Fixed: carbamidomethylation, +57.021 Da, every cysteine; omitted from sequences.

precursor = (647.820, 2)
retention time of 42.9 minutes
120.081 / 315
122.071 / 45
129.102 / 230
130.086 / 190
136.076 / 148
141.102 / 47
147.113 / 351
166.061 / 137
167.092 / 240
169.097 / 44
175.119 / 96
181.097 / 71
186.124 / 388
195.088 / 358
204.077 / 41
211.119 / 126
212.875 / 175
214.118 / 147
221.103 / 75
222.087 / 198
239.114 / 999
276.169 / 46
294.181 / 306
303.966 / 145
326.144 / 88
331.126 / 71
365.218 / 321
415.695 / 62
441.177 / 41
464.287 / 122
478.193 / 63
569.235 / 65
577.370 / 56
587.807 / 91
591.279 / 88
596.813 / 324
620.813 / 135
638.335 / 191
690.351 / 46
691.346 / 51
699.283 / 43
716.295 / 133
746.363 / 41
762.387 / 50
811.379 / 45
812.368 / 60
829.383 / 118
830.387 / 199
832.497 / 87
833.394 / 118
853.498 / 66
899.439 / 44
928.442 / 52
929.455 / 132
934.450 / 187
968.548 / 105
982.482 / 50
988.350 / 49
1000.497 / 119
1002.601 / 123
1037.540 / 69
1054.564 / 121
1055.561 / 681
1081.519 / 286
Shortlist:
1) NVFTSAEELER [0.99]
Mods: none
Explained intensity: 16%
Bond coverage: 5 of 10
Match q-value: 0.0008
Residues whose order the peaks leave open: N1-V2, A6-E10
Peak labels:
- a2, 186.124
- Imm-F, 120.081
- y9, 1081.519
- y8, 934.450
- b2, 214.118
- y7, 833.394
- y1, 175.119
- y6, 746.363

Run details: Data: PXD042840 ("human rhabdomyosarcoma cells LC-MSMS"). In terms of species, the sample is from Homo sapiens. The sample: strain: RD cell line; EV-A71 strain H; material: cells; medium: DMEM with 2% FBS; treatment: EV-A71 infection + vehicle (PBS); dose: MOI 0.01; time: 24 h. The proteins had been digested by trypsin. The fragmentation method was HCD, and the measurements were made on Q Exactive HF.